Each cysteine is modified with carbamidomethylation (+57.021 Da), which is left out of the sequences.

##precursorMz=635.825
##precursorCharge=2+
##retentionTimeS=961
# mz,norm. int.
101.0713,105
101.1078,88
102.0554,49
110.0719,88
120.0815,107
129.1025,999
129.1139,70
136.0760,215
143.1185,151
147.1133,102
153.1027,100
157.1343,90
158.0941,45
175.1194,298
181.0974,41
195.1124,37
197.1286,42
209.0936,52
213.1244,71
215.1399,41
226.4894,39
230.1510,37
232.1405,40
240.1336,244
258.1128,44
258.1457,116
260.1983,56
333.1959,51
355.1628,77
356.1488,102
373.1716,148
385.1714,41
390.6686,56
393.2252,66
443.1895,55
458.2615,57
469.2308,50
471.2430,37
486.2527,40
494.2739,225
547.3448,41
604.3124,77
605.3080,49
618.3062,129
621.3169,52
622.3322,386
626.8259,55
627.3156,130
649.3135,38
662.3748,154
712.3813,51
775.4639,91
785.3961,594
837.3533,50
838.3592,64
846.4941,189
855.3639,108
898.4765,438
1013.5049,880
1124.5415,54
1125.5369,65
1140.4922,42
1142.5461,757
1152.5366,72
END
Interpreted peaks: Q immonium (101.0713), a1 (101.1078), E immonium (102.0554), F immonium (120.0815), R immonium (129.1139), Y immonium (136.0760), y1-17 (158.0941), y1 (175.1194), a2 (230.1510), b2-18 (240.1336), b2 (258.1457), b3-18 (355.1628), b3-17 (356.1488), b3 (373.1716), y3 (393.2252), a4 (458.2615), b4-17 (469.2308), b4 (486.2527), y4 (494.2739), y5-18 (604.3124), y5-17 (605.3080), y5 (622.3322), precursor-18^2+ (626.8259), precursor-17^2+ (627.3156), b5 (649.3135), y6 (785.3961), y7 (898.4765), y8 (1013.5049), y9-18 (1124.5415), y9-18 isotope (1125.5369), y9 (1142.5461)
Best match: KEDLYQTFAR
Estimated probability: 99%
Intensity explained: 63%; Backbone bonds with an ion: 8 of 9; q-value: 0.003; Organism: Saccharomyces cerevisiae; Measured neutral mass: 1269.635 Da; Peptide ends: one end was not made by the enzyme

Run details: The sample was sourced from Saccharomyces cerevisiae. The sample: strain: W303 background; material: cell extract immunoprecipitate; time: mid S-phase; extract: IgG immunoprecipitation, gel lane cut into 40 slices. The enzyme used for digestion was trypsin. Which instrument? Orbitrap Exploris 480.